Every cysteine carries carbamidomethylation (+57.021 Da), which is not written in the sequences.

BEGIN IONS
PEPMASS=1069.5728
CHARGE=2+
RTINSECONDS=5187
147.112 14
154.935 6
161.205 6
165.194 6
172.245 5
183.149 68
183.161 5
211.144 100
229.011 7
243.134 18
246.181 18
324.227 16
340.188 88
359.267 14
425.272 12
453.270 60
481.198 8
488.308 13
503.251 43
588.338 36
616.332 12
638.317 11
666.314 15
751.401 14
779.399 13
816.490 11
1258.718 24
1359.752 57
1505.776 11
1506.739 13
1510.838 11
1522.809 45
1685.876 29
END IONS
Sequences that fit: {"LPLEYYTNNTLNTLELVK": "60%", "LPLEYYTNNTINTLELVK": "40%"}
Marked peaks, taking the likeliest candidate: 147.112 y1, 183.149 a2, 211.144 b2, 243.134 internal LE, 246.181 y2, 324.227 b3, 340.188 internal PLE, 359.267 y3, 425.272 a4, 453.270 b4, 488.308 y4, 503.251 internal PLEY, 588.338 a5, 616.332 b5, 666.314 internal PLEYY, 751.401 a6, 779.399 b6, 816.490 y7, 1258.718 y11, 1359.752 y12, 1505.776 y13-NH3, 1522.809 y13, 1685.876 y14

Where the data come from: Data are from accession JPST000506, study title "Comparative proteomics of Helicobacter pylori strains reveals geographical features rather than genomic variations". Sample conditions: organism: Helicobacter pylori. Digestion protease: trypsin.